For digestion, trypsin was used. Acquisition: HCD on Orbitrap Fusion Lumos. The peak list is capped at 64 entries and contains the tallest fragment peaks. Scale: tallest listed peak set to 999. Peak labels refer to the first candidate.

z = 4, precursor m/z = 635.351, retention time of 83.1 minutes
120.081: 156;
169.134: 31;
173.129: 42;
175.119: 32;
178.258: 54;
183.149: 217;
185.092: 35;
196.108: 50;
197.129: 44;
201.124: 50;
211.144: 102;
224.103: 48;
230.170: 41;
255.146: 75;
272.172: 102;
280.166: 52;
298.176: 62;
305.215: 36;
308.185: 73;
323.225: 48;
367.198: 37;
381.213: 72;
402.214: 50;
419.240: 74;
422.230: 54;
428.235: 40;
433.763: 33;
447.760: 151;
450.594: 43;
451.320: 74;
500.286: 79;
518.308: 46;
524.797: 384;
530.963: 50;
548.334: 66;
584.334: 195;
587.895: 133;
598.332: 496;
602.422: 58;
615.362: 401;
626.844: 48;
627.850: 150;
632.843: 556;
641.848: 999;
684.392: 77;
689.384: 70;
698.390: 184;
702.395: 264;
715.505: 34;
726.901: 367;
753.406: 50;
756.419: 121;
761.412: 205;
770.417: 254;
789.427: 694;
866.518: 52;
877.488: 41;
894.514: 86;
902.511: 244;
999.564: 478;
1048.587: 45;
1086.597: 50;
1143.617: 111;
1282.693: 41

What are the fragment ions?
120.081 [immonium F]; 169.134 [int(PV-CO)]; 173.129 [int(SL-CO)]; 175.119 [y1]; 183.149 [int(PL-CO)]; 185.092 [int(SP)]; 197.129 [int(PV)]; 201.124 [int(SL)]; 211.144 [int(PL)]; 255.146 [y2-NH3]; 272.172 [y2]; 280.166 [int(SPL-H2O)]; 298.176 [int(SPL)]; 305.215 [intact tag]; 308.185 [y5++]; 402.214 [y3-NH3]; 419.240 [y3]; 447.760 [b6++]; 500.286 [y9++]; 518.308 [y4]; 524.797 [b8++]; 598.332 [b9++]; 615.362 [y5]; 632.843 [b10-H2O++]; 641.848 [b10++]; 689.384 [b11-H2O++]; 698.390 [b11++]; 702.395 [y6]; 726.901 [b12++]; 761.412 [b13-H2O++]; 770.417 [b13++]; 789.427 [y7]; 866.518 [a6]; 877.488 [b6-NH3]; 894.514 [b6]; 902.511 [y8]; 999.564 [y9]; 1048.587 [b8]; 1086.597 [y10]; 1143.617 [y11]; 1282.693 [b10]

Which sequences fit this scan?
(tmtpro)-RTFGGAPGFSLGSPLSSPVFPR
Match probability: 99%

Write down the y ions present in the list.
y1, y2, y3, y4, y5, y6, y7, y8, y9, y10 and y11.

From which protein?
Desmin (Des, P31001), residues 16 to 37.

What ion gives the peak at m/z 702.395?
That peak, m/z 702.395, is y6: the last 6 residues (SPVFPR), charge 1+.

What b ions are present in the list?
b6, b8, b9, b10, b11, b12 and b13.